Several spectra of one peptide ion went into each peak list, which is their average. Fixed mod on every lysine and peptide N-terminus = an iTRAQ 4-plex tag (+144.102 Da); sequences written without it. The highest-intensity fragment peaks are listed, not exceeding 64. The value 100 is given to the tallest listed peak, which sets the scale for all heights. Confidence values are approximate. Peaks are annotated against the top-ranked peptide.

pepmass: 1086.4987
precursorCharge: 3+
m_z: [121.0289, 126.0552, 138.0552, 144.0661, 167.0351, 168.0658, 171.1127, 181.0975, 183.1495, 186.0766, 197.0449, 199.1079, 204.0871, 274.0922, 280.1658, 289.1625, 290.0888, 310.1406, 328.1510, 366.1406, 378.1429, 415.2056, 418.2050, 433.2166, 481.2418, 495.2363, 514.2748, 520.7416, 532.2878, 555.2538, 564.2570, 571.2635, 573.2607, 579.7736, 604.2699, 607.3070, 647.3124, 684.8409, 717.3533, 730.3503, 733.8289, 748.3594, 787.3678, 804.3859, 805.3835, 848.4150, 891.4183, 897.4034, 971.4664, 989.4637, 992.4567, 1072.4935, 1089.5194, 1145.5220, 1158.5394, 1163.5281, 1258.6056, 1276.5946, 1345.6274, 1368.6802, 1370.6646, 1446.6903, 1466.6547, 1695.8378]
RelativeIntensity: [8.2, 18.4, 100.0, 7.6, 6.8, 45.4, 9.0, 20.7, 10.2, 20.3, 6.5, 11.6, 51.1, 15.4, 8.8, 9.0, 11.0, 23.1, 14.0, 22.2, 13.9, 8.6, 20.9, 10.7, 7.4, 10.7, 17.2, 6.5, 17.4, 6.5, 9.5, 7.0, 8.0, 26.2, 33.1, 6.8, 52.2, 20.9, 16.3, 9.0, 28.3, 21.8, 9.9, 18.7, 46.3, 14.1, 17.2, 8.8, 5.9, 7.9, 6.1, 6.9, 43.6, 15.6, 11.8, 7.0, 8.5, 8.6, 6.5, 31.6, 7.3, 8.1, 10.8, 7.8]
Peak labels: y2 +RN 289.1625, y3 +E 418.2050, y5 +GE 604.2699, y6 +L 717.3533, y7 +S 804.3859, y8 +S 891.4183, y9 +T 992.4567, y10 +P 1089.5194, y13 +PLS[+79.9663] 1466.6547, y13²⁺ 733.8289, y16²⁺ +PTE 897.4034, b3 +SNS 433.2166, b4 +V 532.2878, b5 +D 647.3124, b6 +T 748.3594, b7 +G 805.3835, b9 +PS 989.4637, b11 +SS 1163.5281, y10-NH3 1072.4935, y11-H3PO4 1158.5394, y11-H3PO4²⁺ 579.7736, y13-H3PO4 1368.6802, y13-H3PO4²⁺ 684.8409, y16-H3PO4²⁺ 848.4150, b3-H2O 415.2056, b4-H2O 514.2748, b6-H2O 730.3503, b7-H2O 787.3678, b11-H2O 1145.5220, b12-H2O 1258.6056, b13-H2O 1345.6274, b14-H2O 1446.6903, LG internal 171.1127, TP-H2O internal 181.0975, TP internal 199.1079, PTE-H2O internal 310.1406, PTE internal 328.1510, PLS[+79.9663] internal 378.1429
Best candidate: SNSVDTGPSSSLSTPTEPLS[+79.9663]PTSSLGEERN 99%
Chemical formula: C127[13C]3H214N36[15N]O58P | Intensity explained: 61% | Bonds covered: 17 of 29 | Source protein: Glycogen [starch] synthase, muscle (Gys1, Q9Z1E4) | Position in protein: 709-738

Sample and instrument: Organism(s): Mus musculus. These are HCD spectra.